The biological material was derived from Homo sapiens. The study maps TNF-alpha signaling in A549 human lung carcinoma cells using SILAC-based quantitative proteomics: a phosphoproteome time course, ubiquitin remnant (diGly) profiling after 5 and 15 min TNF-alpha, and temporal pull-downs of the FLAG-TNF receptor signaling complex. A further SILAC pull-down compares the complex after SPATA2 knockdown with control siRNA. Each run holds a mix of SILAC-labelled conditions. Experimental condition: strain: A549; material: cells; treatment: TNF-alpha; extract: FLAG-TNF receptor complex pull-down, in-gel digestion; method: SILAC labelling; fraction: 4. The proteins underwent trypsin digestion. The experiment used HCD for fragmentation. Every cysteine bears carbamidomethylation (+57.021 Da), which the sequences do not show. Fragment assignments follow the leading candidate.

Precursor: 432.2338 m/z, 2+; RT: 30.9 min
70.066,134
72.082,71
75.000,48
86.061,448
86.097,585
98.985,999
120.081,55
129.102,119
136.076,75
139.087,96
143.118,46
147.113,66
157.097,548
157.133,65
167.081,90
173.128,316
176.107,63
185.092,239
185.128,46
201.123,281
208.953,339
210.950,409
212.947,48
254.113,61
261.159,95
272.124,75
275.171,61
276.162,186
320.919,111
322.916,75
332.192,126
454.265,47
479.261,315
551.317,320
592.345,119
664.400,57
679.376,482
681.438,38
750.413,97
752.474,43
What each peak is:
147.113 y1 +K
275.171 y3 +GA
332.192 y4 +G
479.261 y5 +F
592.345 y6 +I
679.376 y7 +S
750.413 y8 +A
185.092 b2 +[Acetyl]-AA
272.124 b3 +S
129.102 y1-18
201.123 y2-17
167.081 b2-18
254.113 b3-18
86.061 a1
157.097 a2
261.159 int(IF)
86.097 imm L/I
120.081 imm F
Peptide: [Acetyl]-AASIFGGAK
Est. probability: 0.99
Explained intensity: 52%
Bond coverage: 7 of 8
Protein match: Eukaryotic translation initiation factor 4B (EIF4B, P23588)
Location: 357-365
Residues whose order the peaks leave open: G7-A8